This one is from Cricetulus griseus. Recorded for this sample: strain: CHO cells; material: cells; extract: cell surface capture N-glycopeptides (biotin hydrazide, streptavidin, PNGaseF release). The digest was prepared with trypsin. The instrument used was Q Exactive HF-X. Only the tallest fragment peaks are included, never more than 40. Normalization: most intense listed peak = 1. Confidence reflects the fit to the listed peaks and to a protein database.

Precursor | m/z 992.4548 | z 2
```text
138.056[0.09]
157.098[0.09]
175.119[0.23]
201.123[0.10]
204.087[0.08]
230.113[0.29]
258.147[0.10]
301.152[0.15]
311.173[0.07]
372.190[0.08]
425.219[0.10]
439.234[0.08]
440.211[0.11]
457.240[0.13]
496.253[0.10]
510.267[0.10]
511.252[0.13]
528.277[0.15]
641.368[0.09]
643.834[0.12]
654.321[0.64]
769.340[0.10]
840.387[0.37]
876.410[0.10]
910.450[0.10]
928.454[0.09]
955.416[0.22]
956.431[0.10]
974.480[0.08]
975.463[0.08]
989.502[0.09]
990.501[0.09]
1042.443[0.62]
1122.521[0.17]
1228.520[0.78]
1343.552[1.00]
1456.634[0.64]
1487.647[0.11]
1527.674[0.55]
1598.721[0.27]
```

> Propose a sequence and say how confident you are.
GVTQAALN[+0.9840]WSDAN[+0.9840]GTASYR (prob. 99%)

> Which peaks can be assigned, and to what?
b2 (157.098); y1 (175.119); int(VT) (201.123); int(TQ) (230.113); b3 (258.147); int(TQA) (301.152); int(TQAA) (372.190); y3 (425.219); b5-18 (439.234); b5-17 (440.211); b5 (457.240); y4 (496.253); b6-18 (510.267); b6-17 (511.252); b6 (528.277); b7 (641.368); y6 (654.321); y7 (769.340); y8 (840.387); y9 (955.416); y10 (1042.443); y11 (1228.520); y12 (1343.552); y13 (1456.634); y14 (1527.674); y15 (1598.721)

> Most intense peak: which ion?
The peak at m/z 1343.552 is assigned to y12, which represents the last 12 residues (NWSDANGTASYR), charge 1+.